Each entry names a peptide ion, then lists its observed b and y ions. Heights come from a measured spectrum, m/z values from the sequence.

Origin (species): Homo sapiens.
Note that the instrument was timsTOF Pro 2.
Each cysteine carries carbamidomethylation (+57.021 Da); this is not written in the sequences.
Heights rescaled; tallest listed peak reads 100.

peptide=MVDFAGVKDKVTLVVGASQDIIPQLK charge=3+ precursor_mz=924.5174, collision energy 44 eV
231.116 [35%] b2
260.197 [27%] y2
346.143 [21%] b3
485.308 [100%] y4
493.212 [20%] b4
521.301 [24%] y9²⁺
564.249 [28%] b5
598.392 [34%] y5
621.270 [13%] b6
634.864 [17%] y12²⁺
684.398 [23%] y13²⁺
702.881 [44%] b13²⁺
711.476 [24%] y6
720.339 [21%] b7
752.416 [40%] b14²⁺
801.950 [21%] b15²⁺
826.503 [22%] y7
830.461 [42%] b16²⁺
848.433 [21%] b8
865.979 [23%] b17²⁺
909.495 [28%] b18²⁺
954.562 [9%] y8
962.559 [24%] y18²⁺
963.460 [33%] b9
973.524 [8%] b19²⁺
1031.038 [22%] b20²⁺
1041.594 [23%] y9
1087.580 [31%] b21²⁺
1104.652 [16%] y21²⁺
1112.631 [26%] y10
1140.170 [22%] y22²⁺
1144.122 [58%] b22²⁺
1169.652 [39%] y11
1190.624 [4%] b11
1192.648 [24%] b23²⁺
1213.704 [21%] y23²⁺
1268.721 [16%] y12
1367.789 [14%] y13
1480.873 [19%] y14
1503.824 [8%] b14
1581.921 [21%] y15

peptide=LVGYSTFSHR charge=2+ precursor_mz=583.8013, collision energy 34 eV
270.181 [20%] b3
399.210 [20%] y3
546.278 [32%] y4
647.326 [52%] y5
734.358 [100%] y6
897.421 [42%] y7
954.443 [93%] y8
1053.511 [26%] y9

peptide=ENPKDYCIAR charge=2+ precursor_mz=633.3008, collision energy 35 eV
519.271 [70%] y4
584.267 [79%] b5
682.334 [39%] y5
747.331 [57%] b6
797.361 [7%] y6
925.456 [33%] y7
1022.509 [100%] y8

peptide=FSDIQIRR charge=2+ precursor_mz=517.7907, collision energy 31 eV
350.135 [66%] b3
444.304 [63%] y3
572.363 [52%] y4
591.277 [56%] b5
685.447 [55%] y5
704.361 [26%] b6
800.474 [43%] y6
860.462 [75%] b7
887.506 [100%] y7

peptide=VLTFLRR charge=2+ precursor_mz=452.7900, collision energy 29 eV
213.160 [89%] b2
331.220 [85%] y2
444.304 [71%] y3
461.276 [100%] b4
574.360 [76%] b5
591.373 [88%] y4
692.420 [42%] y5
730.461 [90%] b6
805.504 [94%] y6

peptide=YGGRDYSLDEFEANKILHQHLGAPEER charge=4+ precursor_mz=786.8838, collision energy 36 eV
304.162 [61%] y2
400.172 [100%] b7²⁺
454.733 [81%] y8²⁺
456.714 [45%] b8²⁺
514.228 [51%] b9²⁺
530.257 [26%] y4
587.292 [81%] y10²⁺
601.294 [50%] y5
652.283 [44%] b11²⁺
658.315 [58%] y6
700.376 [57%] y12²⁺
712.305 [30%] b6
716.804 [56%] b12²⁺
764.423 [25%] y13²⁺
771.400 [28%] y7
799.337 [35%] b7
821.445 [40%] y14²⁺
856.963 [17%] y15²⁺
873.392 [44%] b15²⁺
908.458 [36%] y8
912.421 [39%] b8
986.476 [50%] b17²⁺
1027.448 [26%] b9
1036.517 [7%] y9
1055.005 [35%] b18²⁺
1119.035 [43%] b19²⁺
1156.491 [30%] b10
1173.576 [42%] y10
1286.660 [51%] y11
1303.559 [28%] b11
1432.602 [29%] b12

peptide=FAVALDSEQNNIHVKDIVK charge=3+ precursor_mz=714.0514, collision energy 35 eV
219.113 [25%] b2
318.181 [34%] b3
359.265 [23%] y3
389.218 [33%] b4
474.292 [10%] y4
502.302 [14%] b5
533.324 [4%] y9²⁺
590.346 [40%] y10²⁺
602.387 [27%] y5
617.329 [24%] b6
654.375 [24%] y11²⁺
701.456 [23%] y6
704.361 [5%] b7
718.896 [23%] y12²⁺
720.349 [20%] b13²⁺
762.412 [29%] y13²⁺
819.926 [43%] y14²⁺
838.515 [24%] y7
876.468 [87%] y15²⁺
911.987 [100%] y16²⁺
951.599 [29%] y8
961.521 [66%] y17²⁺
997.039 [45%] y18²⁺
1307.743 [11%] y11

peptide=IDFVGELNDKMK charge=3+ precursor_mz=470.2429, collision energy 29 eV
376.187 [41%] b3
648.319 [69%] y11²⁺
748.402 [78%] y6
877.445 [45%] y7
888.446 [42%] b8
934.466 [100%] y8
1033.535 [49%] y9

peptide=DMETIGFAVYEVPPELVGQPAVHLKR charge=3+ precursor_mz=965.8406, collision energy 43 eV
247.075 [35%] b2
376.117 [48%] b3
477.165 [34%] b4
503.301 [48%] y9²⁺
553.357 [46%] y4
590.249 [48%] b5
647.271 [44%] b6
722.425 [65%] y13²⁺
770.952 [79%] y14²⁺
794.339 [37%] b7
820.486 [73%] y15²⁺
820.515 [54%] y7
865.376 [37%] b8
885.007 [24%] y16²⁺
964.444 [48%] b9
966.539 [33%] y17²⁺
1005.595 [50%] y9
1016.073 [43%] y18²⁺
1051.591 [91%] y19²⁺
1104.664 [21%] y10
1125.126 [47%] y20²⁺
1127.508 [32%] b10
1153.636 [100%] y21²⁺
1210.178 [51%] y22²⁺
1217.748 [20%] y11
1260.702 [41%] y23²⁺
1443.843 [41%] y13

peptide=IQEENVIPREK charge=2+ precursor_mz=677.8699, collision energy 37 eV
371.193 [74%] b3
529.309 [67%] y4
614.278 [59%] b5
642.393 [100%] y5
713.346 [56%] b6
741.462 [39%] y6
826.430 [61%] b7
855.505 [38%] y7
984.547 [38%] y8
1113.590 [20%] y9

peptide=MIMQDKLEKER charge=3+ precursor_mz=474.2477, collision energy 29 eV
245.132 [52%] b2
304.162 [43%] y2
401.743 [78%] y6²⁺
432.257 [33%] y3
459.256 [32%] y7²⁺
504.231 [85%] b4
523.285 [55%] y8²⁺
561.299 [62%] y4
588.806 [100%] y9²⁺
619.258 [17%] b5
645.348 [76%] y10²⁺
674.383 [95%] y5
802.478 [40%] y6
860.437 [58%] b7
917.505 [36%] y7
1045.564 [32%] y8

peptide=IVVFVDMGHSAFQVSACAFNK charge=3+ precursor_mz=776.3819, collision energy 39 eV
213.160 [51%] b2
261.156 [51%] y2
312.228 [40%] b3
408.224 [21%] y3
459.297 [48%] b4
479.261 [38%] y4
512.748 [18%] y9²⁺
558.365 [47%] b5
639.292 [35%] y5
710.329 [39%] y6
733.846 [46%] y13²⁺
762.357 [42%] y14²⁺
765.892 [18%] b14²⁺
797.361 [88%] y7
827.877 [39%] y15²⁺
885.390 [18%] y16²⁺
896.429 [26%] y8
934.925 [42%] y17²⁺
998.513 [20%] b9
1008.459 [32%] y18²⁺
1024.488 [39%] y9
1057.993 [100%] y19²⁺
1107.527 [31%] y20²⁺
1156.582 [29%] b11
1171.556 [31%] y10
1242.594 [11%] y11
1303.650 [46%] b12
1329.626 [52%] y12
1431.709 [28%] b13
1523.706 [34%] y14

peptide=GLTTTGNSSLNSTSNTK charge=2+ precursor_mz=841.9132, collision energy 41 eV
362.203 [83%] y3
373.208 [88%] b4
449.235 [100%] y4
474.256 [76%] b5
531.277 [76%] b6
550.283 [34%] y5
637.315 [44%] y6
732.352 [61%] b8
751.358 [51%] y7
864.442 [57%] y8
951.474 [60%] y9
1038.506 [53%] y10
1046.511 [46%] b11
1133.543 [70%] b12
1152.549 [59%] y11
1209.571 [80%] y12
1234.591 [47%] b13
1310.618 [60%] y13
1411.666 [60%] y14